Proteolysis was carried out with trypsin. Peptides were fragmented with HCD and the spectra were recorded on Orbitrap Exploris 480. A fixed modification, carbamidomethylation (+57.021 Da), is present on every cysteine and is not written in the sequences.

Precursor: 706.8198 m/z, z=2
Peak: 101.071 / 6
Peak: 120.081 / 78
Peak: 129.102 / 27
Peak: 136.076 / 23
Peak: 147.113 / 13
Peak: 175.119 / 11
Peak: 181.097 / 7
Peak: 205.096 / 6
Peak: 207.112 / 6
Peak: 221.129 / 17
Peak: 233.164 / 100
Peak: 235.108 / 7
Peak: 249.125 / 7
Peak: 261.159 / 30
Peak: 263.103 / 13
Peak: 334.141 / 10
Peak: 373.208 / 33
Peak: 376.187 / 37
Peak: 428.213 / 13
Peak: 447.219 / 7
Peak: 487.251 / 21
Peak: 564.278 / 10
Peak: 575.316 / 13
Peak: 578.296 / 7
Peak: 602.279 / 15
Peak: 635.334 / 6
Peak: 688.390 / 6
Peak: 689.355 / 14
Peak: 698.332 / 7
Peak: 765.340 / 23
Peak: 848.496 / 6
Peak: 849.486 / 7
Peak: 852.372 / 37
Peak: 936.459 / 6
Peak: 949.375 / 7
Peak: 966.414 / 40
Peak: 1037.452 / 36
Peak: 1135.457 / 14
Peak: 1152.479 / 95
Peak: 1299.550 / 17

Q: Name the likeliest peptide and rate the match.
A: IFDMWTGDWNK (99%)

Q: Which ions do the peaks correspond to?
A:
- y1+ +K, 147.113
- y8+, 1037.452
- y10+ +FD, 1299.550
- b2+ +IF, 261.159
- b3+ +D, 376.187
- b8+, 966.414
- b9+ +W, 1152.479
- y1-H2O+, 129.102
- y9-NH3+, 1135.457
- a2+, 233.164
- int. FD-CO, 235.108
- int. FD, 263.103
- imm. F, 120.081

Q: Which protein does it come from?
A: Bacterial surface antigen (D15) domain-containing protein (PN612_18480, A0AAW6FB05, Parabacteroides distasonis), residues 227 to 237; it is shared, with other genes numbering 7.

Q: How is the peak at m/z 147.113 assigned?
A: m/z: 147.113 | Ion: y1+ | Description: the last residue (K), charge 1+

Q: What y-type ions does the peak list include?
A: y1, y8 and y10.